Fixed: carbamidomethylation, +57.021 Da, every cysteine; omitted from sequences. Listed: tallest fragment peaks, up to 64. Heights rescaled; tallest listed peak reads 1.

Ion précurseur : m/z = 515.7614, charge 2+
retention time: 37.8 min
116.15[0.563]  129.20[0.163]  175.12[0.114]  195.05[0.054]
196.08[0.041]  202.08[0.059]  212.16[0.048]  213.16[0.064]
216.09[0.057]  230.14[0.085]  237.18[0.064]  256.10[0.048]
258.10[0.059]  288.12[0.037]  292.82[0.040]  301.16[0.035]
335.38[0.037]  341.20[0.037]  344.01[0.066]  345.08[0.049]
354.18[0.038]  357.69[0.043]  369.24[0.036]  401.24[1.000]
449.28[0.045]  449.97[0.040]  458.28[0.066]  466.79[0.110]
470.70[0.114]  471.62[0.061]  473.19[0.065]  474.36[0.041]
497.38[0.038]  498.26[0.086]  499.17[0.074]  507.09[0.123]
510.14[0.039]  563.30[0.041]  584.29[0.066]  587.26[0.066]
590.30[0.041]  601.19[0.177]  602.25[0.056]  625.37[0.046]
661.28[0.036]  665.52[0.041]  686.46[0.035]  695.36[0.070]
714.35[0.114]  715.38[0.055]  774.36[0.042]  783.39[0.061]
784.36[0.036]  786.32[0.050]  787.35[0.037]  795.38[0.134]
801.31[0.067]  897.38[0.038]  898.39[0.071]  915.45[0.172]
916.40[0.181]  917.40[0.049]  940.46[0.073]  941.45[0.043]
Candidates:
1. GAKSEQLSNP (confident)
Elemental formula: C42H71N13O17 | Theoretical neutral mass: 1029.5091 Da | Matched intensity: 52% | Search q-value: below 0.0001 | Protein match: Histone deacetylase 2 (Hdac2, P70288) | Position in protein: 479-488 | Order not shown by the fragments: G1-A2, S4-E5
Peaks accounted for: [(116.15, "y1"), (129.20, "b2"), (212.16, "y2-H2O"), (213.16, "y2-NH3"), (230.14, "y2"), (401.24, "b8^2"), (473.19, "b5"), (584.29, "b6-NH3"), (601.19, "b6"), (602.25, "b6+i"), (714.35, "b7"), (715.38, "b7+i"), (774.36, "y7"), (783.39, "b8-H2O"), (801.31, "b8"), (897.38, "b9-H2O"), (898.39, "b9-NH3"), (915.45, "b9")]

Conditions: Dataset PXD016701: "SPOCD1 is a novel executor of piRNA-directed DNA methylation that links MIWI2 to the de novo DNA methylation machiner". The sample derives from Mus musculus. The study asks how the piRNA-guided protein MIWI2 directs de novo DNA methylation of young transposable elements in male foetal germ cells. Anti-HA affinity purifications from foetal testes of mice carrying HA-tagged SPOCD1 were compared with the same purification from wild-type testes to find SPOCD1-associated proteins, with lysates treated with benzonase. Experimental condition: material: foetal testis; time: embryonic day 16.5; genotype: Spocd1 HA-tagged (Spocd1HA/+); treatment: benzonase; extract: anti-HA immunoprecipitation. Digested with trypsin. Instrument: Orbitrap Fusion Lumos; fragmentation: HCD. Low-resolution MS/MS; allow 0.5 m/z on fragment masses.